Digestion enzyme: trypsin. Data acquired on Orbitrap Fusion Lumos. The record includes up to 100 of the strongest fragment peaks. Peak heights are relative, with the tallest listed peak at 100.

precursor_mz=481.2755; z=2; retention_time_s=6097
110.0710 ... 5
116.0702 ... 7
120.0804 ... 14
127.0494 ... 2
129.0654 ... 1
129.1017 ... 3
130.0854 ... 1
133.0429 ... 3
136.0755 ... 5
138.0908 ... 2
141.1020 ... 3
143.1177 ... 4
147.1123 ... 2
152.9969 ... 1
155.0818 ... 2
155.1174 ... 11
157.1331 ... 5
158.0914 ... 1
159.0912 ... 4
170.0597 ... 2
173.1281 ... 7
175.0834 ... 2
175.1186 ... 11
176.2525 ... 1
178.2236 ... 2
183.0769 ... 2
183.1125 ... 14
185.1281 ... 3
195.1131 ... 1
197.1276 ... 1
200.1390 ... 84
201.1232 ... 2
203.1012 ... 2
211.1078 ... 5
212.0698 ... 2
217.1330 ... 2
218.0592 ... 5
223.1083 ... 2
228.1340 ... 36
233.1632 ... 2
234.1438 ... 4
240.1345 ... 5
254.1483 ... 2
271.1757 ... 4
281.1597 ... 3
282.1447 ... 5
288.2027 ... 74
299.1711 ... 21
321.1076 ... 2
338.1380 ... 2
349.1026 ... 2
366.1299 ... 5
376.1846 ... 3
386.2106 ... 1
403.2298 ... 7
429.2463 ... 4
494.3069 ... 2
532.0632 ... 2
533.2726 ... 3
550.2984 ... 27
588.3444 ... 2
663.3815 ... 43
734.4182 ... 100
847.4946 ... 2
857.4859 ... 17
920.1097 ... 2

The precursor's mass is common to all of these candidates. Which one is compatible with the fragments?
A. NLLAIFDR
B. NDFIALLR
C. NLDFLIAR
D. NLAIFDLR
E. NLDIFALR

Selected: D, NLAIFDLR. Matching the b and y ions to the spectrum gives 5 for A, 3 for B, 4 for C, 9 for D and 5 for E.

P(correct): 99%
Peak labels: 734.4182 -> y6, 200.1390 -> a2, 288.2027 -> y2, 663.3815 -> y5, 228.1340 -> b2, 550.2984 -> y4, 299.1711 -> b3, 120.0804 -> immonium F, 175.1186 -> y1, 403.2298 -> y3, 157.1331 -> int. LA-CO, 211.1078 -> b2-NH3, 282.1447 -> b3-NH3, 271.1757 -> a3, 376.1846 -> int. IFD, 281.1597 -> b3-H2O, 185.1281 -> int. LA, 533.2726 -> y4-NH3, 847.4946 -> y7, 158.0914 -> y1-NH3